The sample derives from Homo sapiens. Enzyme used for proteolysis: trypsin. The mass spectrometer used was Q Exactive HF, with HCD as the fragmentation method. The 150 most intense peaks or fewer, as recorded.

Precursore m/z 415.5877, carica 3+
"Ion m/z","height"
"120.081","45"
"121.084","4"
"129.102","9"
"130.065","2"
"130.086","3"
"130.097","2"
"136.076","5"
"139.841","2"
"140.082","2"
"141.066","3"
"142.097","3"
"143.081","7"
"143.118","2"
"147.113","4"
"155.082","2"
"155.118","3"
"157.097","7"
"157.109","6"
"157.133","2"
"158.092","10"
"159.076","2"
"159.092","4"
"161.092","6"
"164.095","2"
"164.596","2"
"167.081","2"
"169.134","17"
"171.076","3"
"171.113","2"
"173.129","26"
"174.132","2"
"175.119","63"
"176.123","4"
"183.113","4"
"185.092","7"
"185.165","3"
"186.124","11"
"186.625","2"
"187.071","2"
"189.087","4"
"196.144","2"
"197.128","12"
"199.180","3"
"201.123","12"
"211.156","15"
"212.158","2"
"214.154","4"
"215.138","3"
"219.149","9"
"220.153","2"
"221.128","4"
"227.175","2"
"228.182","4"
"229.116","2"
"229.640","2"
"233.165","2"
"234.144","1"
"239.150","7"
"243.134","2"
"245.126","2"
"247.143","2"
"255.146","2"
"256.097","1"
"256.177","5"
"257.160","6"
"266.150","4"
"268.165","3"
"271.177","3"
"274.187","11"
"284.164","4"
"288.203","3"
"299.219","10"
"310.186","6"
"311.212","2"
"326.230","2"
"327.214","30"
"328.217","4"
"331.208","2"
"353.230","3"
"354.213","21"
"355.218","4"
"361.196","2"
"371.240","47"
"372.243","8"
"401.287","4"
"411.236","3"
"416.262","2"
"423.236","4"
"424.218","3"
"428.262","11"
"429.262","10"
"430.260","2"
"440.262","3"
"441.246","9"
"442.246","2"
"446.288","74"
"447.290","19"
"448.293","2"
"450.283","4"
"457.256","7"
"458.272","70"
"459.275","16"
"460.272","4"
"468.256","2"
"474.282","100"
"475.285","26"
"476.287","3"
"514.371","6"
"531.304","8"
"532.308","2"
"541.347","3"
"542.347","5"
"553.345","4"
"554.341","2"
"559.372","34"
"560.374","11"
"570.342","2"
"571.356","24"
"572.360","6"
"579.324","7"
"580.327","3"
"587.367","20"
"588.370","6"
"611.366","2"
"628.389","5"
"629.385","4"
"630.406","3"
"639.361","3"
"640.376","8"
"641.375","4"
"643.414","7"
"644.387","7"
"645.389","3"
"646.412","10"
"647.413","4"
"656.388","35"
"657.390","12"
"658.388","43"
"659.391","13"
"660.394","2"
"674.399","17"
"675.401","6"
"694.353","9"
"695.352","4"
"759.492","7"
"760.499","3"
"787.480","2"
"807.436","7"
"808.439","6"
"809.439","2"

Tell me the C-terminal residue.
Arginine (R)

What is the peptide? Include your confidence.
RVAFISLSPVR, 0.99

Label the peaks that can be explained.
b2-NH3 2+ at 120.08; int(VA-CO) at 143.12; int(SP-CO) at 157.10; y1-H2O at 157.11; y1-NH3 at 158.09; int(SP-H2O) at 167.08; int(PV-CO) at 169.13; int(VA) at 171.11; int(IS-CO) at 173.13; int(IS-CO) 13C at 174.13; y1 at 175.12; y1 13C at 176.12; int(IS-H2O) at 183.11; int(SP) at 185.09; y3 2+ at 186.12; y3 2+ 13C at 186.63; int(PV) at 197.13; int(IS) at 201.12; y4-NH3 2+ at 221.13; a2 at 228.18; y4 2+ at 229.64; b2-NH3 at 239.15; b2 at 256.18; y2-NH3 at 257.16; y2 at 274.19; a3 at 299.22; b3-NH3 at 310.19; b3 at 327.21; b3 13C at 328.22; y3-H2O at 353.23; y3-NH3 at 354.21; y3-NH3 13C at 355.22; y3 at 371.24; y3 13C at 372.24; y4-H2O at 440.26; y4-NH3 at 441.25; y4-NH3 13C at 442.25; a4 at 446.29; a4 13C at 447.29; a4 13C2 at 448.29; b4-NH3 at 457.26; y4 at 458.27; y4 13C at 459.28; b4 at 474.28; b4 13C at 475.29; b4 13C2 at 476.29; y5-H2O at 553.35; a5 at 559.37; a5 13C at 560.37; b5-NH3 at 570.34; y5 at 571.36; y5 13C at 572.36; b5 at 587.37; b5 13C at 588.37; y6-H2O at 640.38; y6-H2O 13C at 641.38; b6-H2O at 656.39; b6-H2O 13C at 657.39; y6 at 658.39; y6 13C at 659.39; y6 13C2 at 660.39; b6 at 674.40; b6 13C at 675.40; a7 at 759.49; a7 13C at 760.50; b7 at 787.48
Another precursor seems to contribute: STFVLDEFKR [z=3] - b2 at 189.09; y3 at 450.28; y4 at 579.32; y5 at 694.35; y6 at 807.44